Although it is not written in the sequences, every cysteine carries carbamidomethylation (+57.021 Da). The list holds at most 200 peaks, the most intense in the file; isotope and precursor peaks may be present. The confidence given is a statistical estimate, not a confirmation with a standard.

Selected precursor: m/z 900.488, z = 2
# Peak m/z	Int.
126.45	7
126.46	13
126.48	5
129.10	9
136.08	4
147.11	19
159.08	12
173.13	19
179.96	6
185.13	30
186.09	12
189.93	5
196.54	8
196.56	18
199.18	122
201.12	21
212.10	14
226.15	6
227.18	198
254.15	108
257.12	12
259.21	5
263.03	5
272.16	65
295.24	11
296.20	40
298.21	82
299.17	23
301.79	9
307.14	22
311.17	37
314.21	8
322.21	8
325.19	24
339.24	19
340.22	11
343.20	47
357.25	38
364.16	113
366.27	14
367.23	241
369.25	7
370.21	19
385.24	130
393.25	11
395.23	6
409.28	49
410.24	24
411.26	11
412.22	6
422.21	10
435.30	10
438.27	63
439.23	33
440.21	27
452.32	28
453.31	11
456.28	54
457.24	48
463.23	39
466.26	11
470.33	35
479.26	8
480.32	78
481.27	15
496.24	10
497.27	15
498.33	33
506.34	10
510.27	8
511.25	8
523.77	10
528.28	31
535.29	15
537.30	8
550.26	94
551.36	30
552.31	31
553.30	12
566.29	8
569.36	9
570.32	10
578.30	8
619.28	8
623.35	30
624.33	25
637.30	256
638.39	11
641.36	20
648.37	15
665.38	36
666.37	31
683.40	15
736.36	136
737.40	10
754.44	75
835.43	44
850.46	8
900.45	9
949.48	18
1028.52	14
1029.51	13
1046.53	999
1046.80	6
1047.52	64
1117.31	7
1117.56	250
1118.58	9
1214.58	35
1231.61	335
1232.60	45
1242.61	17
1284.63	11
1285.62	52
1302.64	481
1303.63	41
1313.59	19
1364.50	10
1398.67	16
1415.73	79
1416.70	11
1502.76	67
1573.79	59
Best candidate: ILASIANAPNVVSSVGCK (confidence 0.99)
Modifications: only the fixed ones
Formula: C77H134N22O25S
Share of listed intensity explained: 79%
Cleavages seen: 16 of 17
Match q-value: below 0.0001
Organism: Sordaria macrospora
Ions assigned: 147.11 is y(1); 307.14 is y(2); 364.16 is y(3); 463.23 is y(4); 550.26 is y(5); 637.30 is y(6); 736.36 is y(7); 835.43 is y(8); 949.48 is y(9); 1046.53 is y(10); 523.77 is y(10)(2+); 1117.56 is y(11); 1231.61 is y(12); 1302.64 is y(13); 1415.73 is y(14); 1502.76 is y(15); 1573.79 is y(16); 227.18 is b(2); 298.21 is b(3); 385.24 is b(4); 498.33 is b(5); 569.36 is b(6); 683.40 is b(7); 754.44 is b(8); 129.10 is y(1)-H2O; 619.28 is y(6)-H2O; 1028.52 is y(10)-H2O; 1214.58 is y(12)-NH3; 1284.63 is y(13)-H2O; 1285.62 is y(13)-NH3; 367.23 is b(4)-H2O; 480.32 is b(5)-H2O; 551.36 is b(6)-H2O; 199.18 is a(2); 357.25 is a(4); 470.33 is a(5); 159.08 is int AS; 173.13 is int SI-CO; 185.13 is int LA; 186.09 is int AN; 201.12 is int SI; 212.10 is int PN; 254.15 is int LAS-H2O; 257.12 is int ANA; 272.16 is int LAS; 299.17 is int IAN; 311.17 is int PNV; 343.20 is int ASIA; 370.21 is int IANA; 410.24 is int PNVV; 497.27 is int PNVVS

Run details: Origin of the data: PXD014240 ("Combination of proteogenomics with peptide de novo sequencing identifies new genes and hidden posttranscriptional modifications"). Organism(s): Sordaria macrospora. Recorded for this sample: strain: R19027 (wild type); genotype: wild type; genome: PRJNA391581; material: mycelium; time: 7 days; medium: BMM liquid medium; method: trypsin digestion, pH 8. Proteolysis was carried out with trypsin.